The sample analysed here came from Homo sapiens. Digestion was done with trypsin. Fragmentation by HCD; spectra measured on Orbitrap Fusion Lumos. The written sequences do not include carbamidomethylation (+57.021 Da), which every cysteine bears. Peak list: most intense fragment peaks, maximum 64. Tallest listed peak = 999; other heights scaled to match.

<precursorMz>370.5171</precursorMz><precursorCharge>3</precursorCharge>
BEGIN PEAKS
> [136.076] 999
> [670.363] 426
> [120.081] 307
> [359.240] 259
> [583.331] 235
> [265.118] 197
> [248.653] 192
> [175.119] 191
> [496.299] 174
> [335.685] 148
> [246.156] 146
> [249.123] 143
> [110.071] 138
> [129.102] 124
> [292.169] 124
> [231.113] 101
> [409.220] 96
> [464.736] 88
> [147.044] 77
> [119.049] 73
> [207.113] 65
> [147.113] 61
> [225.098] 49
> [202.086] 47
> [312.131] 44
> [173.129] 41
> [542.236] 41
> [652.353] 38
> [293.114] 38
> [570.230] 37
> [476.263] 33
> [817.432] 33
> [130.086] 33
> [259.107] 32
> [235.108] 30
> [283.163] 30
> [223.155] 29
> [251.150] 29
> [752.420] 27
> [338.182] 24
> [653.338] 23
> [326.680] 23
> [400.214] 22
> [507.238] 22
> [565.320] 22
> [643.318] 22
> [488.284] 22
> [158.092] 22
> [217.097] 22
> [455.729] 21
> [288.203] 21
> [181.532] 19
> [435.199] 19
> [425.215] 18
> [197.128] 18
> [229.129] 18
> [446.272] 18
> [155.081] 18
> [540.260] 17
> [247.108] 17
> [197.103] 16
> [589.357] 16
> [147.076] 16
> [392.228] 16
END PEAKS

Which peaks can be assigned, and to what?
110.07 [Imm-H], 120.08 [Imm-F], 136.08 [Imm-Y], 158.09 [y1-NH3], 175.12 [y1], 197.10 [internal-SH-CO], 207.11 [internal-FS-CO], 217.10 [internal-FS-H2O], 223.16 [internal-HI-CO], 225.10 [internal-SH], 229.13 [y2-NH3], 235.11 [internal-FS], 246.16 [y2], 248.65 [y4^2+], 251.15 [internal-HI], 265.12 [a2], 283.16 [y5-H2O^2+], 292.17 [y5^2+], 293.11 [b2], 312.13 [internal-SSH], 326.68 [y6-H2O^2+], 335.69 [y6^2+], 338.18 [internal-SHI], 359.24 [y3], 400.21 [y7-H2O^2+], 409.22 [y7^2+], 425.22 [internal-SSHI], 464.74 [y8-H2O^2+], 496.30 [y4], 565.32 [y5-H2O], 583.33 [y5], 652.35 [y6-H2O], 653.34 [y6-NH3], 670.36 [y6], 817.43 [y7]

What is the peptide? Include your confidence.
YEFSSHIAR (high, 99%)

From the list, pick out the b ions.
b2.